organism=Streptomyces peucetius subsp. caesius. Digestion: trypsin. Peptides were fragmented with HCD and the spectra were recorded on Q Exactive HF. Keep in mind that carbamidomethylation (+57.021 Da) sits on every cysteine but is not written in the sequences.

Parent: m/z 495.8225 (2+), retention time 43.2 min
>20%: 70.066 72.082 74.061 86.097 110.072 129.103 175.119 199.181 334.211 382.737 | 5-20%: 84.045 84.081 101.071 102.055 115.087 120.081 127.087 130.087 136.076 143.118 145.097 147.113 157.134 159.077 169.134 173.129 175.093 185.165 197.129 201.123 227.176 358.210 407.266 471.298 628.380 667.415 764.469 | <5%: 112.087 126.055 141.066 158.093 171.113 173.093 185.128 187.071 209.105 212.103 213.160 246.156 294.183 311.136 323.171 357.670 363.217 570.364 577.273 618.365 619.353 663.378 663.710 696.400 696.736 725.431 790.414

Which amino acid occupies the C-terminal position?
Lysine (K).

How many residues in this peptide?
Number of residues: 9.

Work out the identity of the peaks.
147.113 y1 +K | 358.210 y3 +PN | 471.298 y4 +L | 570.364 y5 +V | 667.415 y6 +P | 334.211 y6(2+) | 764.469 y7 +P | 382.737 y7(2+) | 227.176 b2 +LL | 129.103 y1-H2O | 130.087 y1-NH3 | 199.181 a2 | 169.134 internal-PV-CO | 185.165 internal-VL-CO | 197.129 internal-PV | 212.103 internal-PN | 213.160 internal-VL | 294.183 internal-PPV | 407.266 internal-LPPV | 618.365 internal-PPVLPN | 70.066 immonium P | 72.082 immonium V | 84.081 immonium K-NH3 | 86.097 immonium L/I

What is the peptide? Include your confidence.
#1 LLPPVLPNK - 0.99